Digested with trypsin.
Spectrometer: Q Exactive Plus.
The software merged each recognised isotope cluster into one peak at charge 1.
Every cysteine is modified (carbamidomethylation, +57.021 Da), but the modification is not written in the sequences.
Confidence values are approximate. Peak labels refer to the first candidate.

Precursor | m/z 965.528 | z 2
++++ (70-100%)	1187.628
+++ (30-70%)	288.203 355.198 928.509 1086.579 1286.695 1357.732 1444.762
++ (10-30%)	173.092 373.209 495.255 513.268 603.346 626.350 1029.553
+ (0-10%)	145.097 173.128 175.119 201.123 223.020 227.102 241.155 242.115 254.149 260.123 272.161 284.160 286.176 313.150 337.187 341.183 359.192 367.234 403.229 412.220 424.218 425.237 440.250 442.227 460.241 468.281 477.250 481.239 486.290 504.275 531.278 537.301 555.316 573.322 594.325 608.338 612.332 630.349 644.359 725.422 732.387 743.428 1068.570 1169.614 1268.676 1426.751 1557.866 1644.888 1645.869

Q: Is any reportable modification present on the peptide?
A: None.

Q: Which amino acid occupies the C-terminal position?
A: Residue: arginine (R).

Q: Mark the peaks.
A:
175.119 y1 +R
288.203 y2 +I
403.229 y3 +D
504.275 y4 +T
603.346 y5 +V
732.387 y6 +E
928.509 y8 +PV
1029.553 y9 +T
1086.579 y10 +G
1187.628 y11 +T
1286.695 y12 +V
1357.732 y13 +A
1444.762 y14 +S
1644.888 y16 +SL
173.092 b2 +TA
286.176 b3 +I
373.209 b4 +S
486.290 b5 +L
573.322 b6 +S
644.359 b7 +A
743.428 b8 +V
1068.570 y10-H2O
1169.614 y11-H2O
1268.676 y12-H2O
355.198 b4-H2O
468.281 b5-H2O
555.316 b6-H2O
626.350 b7-H2O
725.422 b8-H2O
145.097 a2
173.128 internal-IS-CO
201.123 internal-IS
242.115 internal-TGT-H2O
254.149 internal-AIS-H2O
260.123 internal-TGT
272.161 internal-AIS
359.192 internal-SLSA
425.237 internal-PVEV

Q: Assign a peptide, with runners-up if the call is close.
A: TAISLSAVTGTPVEVTDIR 0.99